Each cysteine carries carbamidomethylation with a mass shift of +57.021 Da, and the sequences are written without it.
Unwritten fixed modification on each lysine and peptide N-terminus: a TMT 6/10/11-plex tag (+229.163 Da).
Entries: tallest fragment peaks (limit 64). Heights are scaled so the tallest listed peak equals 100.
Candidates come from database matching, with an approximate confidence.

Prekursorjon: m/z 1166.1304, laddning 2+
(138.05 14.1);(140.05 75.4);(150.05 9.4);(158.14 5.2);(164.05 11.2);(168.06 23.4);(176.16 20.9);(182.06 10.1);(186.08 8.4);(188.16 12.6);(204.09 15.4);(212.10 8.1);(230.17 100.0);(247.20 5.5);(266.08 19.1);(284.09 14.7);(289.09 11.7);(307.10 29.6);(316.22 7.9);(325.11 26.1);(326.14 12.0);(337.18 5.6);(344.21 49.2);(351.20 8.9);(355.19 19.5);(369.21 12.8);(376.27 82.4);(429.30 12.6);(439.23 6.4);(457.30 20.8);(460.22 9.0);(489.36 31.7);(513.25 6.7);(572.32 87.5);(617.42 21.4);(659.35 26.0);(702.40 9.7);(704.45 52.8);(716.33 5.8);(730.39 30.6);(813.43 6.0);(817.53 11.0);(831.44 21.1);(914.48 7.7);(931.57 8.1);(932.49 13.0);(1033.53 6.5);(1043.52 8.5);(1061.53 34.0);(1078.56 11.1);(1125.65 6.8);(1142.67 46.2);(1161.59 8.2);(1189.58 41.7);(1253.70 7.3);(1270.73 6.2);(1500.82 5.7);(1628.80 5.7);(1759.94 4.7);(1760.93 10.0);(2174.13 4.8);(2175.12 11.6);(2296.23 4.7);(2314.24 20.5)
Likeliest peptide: NLDSATTEQPNNISQIK - 99%
Theoretical neutral mass: 2330.2483 Da
Matched intensity: 64%
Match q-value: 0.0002
Neutral mass: 2330.246 Da
Matched peaks: 230.17 -> tag ion | 572.32 -> b3 | 376.27 -> y1 | 704.45 -> y4 | 344.21 -> b1 | 1142.67 -> y8 | 1189.58 -> b9 | 1061.53 -> b8 | 489.36 -> y2 | 730.39 -> b5 | 659.35 -> b4 | 617.42 -> y3 | 831.44 -> b6 | 457.30 -> b2 | 932.49 -> b7 | 429.30 -> a2 | 326.14 -> PNN internal | 817.53 -> y5 | 702.40 -> a5 | 1043.52 -> b8-H2O | 1161.59 -> a9 | 212.10 -> PN internal | 931.57 -> y6 | 316.22 -> a1 | 914.48 -> b7-H2O | 1253.70 -> y9-NH3 | 1125.65 -> y8-NH3 | 1033.53 -> a8 | 439.23 -> PNNI internal | 1270.73 -> y9 | 813.43 -> b6-H2O | 1500.82 -> y11 | 1759.94 -> y14

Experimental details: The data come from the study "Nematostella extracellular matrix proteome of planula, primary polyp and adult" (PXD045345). The analysed material came from Nematostella vectensis. Sample conditions: material: decellularized mesoglea (extracellular matrix). The protease here was trypsin. Spectra were acquired on Q Exactive.